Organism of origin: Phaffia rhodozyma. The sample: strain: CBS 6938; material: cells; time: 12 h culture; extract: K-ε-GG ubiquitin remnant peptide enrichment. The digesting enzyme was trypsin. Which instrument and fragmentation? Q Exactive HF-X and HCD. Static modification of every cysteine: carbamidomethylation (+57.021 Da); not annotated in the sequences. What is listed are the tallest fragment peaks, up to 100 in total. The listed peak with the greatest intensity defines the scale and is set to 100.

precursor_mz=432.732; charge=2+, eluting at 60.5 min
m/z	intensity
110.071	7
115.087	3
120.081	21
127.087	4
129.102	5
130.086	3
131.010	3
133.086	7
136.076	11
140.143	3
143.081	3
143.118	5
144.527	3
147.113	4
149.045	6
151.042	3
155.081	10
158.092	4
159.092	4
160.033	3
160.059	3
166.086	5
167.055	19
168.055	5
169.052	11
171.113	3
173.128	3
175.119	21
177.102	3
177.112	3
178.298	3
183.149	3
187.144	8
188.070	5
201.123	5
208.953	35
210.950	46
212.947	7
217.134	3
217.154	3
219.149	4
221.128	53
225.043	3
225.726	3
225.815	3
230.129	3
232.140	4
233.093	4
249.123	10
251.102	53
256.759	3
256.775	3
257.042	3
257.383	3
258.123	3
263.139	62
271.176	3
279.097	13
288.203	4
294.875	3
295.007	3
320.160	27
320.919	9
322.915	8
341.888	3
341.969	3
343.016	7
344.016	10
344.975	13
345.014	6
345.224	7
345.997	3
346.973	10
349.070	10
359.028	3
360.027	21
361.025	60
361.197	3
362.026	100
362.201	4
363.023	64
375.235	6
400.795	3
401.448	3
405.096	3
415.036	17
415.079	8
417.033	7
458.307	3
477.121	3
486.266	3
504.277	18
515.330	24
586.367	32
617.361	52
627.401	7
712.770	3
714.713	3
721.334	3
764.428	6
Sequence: DYAGLLGR
Probability: 99%
Modifications: none | Calculated mass: 863.4501 Da | Explained intensity: 15% | Backbone bonds with an ion: 6 of 7 | Stretches of unproven order: D1-Y2
Explained peaks: a2 (251.10); y6 (586.37); y5 (515.33); y1 (175.12); b2 (279.10); imm(Y) (136.08); y3 (345.22); y2 (232.14); y1-NH3 (158.09); y4 (458.31)